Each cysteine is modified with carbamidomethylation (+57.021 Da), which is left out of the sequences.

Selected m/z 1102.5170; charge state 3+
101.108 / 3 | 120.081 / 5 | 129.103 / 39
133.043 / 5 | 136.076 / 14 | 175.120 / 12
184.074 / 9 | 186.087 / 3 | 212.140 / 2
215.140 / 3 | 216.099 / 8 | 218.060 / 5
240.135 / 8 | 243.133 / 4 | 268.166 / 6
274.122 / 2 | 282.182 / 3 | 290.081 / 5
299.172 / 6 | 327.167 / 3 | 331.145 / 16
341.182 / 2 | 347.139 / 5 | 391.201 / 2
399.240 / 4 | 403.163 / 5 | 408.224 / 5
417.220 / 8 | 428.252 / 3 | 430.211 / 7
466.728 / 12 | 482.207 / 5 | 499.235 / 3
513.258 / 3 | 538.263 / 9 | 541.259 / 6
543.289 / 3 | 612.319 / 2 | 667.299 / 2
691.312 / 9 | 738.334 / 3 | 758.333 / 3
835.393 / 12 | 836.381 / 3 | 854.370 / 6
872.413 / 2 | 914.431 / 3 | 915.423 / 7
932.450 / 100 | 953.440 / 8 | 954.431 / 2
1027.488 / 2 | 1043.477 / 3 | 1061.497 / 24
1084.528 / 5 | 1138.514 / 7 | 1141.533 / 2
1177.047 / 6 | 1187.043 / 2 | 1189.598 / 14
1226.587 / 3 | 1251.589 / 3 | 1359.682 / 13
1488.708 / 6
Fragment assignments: none
Match: no reliable match
Neutral mass: 3304.529 Da

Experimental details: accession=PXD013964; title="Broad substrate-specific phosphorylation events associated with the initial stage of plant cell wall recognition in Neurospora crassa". The sample was obtained from Neurospora crassa. Sample details: strain: FGSC 2489; genotype: wild type; medium: Vogel's salts, pre-grown on 2% sucrose; treatment: D-xylose; dose: 2 mM; time: 2 minute. Cleaved with trypsin. The instrument in this experiment was Q Exactive.